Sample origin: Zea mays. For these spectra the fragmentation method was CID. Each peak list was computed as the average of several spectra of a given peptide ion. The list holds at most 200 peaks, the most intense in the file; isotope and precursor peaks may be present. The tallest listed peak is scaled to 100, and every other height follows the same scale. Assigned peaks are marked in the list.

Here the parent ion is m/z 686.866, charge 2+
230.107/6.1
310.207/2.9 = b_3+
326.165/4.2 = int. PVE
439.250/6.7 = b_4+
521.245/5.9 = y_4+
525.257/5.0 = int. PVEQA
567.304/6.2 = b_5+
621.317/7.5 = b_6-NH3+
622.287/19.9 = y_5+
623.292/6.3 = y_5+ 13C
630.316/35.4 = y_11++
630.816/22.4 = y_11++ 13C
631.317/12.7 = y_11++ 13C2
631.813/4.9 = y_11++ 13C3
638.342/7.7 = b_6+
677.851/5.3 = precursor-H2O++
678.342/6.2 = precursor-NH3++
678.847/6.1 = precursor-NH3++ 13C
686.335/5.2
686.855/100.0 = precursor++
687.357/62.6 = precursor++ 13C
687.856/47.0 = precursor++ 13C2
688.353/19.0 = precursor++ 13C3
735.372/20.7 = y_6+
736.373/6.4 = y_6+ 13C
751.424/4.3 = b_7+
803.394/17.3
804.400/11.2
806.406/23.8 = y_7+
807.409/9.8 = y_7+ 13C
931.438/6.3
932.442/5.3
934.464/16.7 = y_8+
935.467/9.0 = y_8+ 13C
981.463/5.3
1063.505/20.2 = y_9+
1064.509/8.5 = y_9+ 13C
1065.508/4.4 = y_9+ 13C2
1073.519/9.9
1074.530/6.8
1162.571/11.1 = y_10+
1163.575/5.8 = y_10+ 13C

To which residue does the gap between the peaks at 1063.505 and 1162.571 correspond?
The spacing comes out at 99.066. That corresponds to valine (V), residue mass 99.068.

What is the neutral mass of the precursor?
Evaluating 2 × (m/z − 1.00728) gives 1371.717 Da.

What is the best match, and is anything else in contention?
LPVEQAITNTMR, 99%